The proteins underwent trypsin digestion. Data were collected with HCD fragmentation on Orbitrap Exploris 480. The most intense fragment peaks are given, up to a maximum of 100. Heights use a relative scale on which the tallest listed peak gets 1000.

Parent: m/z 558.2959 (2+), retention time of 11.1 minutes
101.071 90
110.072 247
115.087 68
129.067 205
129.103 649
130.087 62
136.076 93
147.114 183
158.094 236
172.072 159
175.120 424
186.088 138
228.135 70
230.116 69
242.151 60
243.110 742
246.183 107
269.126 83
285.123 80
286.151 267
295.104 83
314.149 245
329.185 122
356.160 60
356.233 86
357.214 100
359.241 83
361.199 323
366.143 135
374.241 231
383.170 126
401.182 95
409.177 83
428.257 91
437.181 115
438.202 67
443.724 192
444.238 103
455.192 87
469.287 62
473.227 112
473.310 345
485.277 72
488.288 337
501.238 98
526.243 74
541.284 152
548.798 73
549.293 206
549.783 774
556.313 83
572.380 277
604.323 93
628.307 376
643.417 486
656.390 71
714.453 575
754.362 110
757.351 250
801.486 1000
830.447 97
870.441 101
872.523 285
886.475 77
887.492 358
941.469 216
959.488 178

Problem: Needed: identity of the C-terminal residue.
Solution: Arginine, symbol R.

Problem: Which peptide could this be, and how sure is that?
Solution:
  REGVADELAR, probability 99%

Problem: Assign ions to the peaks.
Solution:
m/z 158.094: y1-NH3
m/z 175.120: y1
m/z 228.135: GVA internal
m/z 269.126: b2-NH3
m/z 286.151: b2
m/z 359.241: y3
m/z 488.288: y4
m/z 549.293: prec-H2O^2
m/z 549.783: prec-NH3^2
m/z 628.307: b6
m/z 757.351: b7
m/z 830.447: y8
m/z 870.441: b8
m/z 941.469: b9
m/z 959.488: y9
Apparently also in the isolation window: AGNASAAVVQVK (2+), giving b2 129.067, y1 147.114, b3 243.110, y2 246.183, b4 314.149, y3 374.241, b5 401.182, y4 473.310, y5 572.380, y6 643.417, y7 714.453, y8 801.486, y9 872.523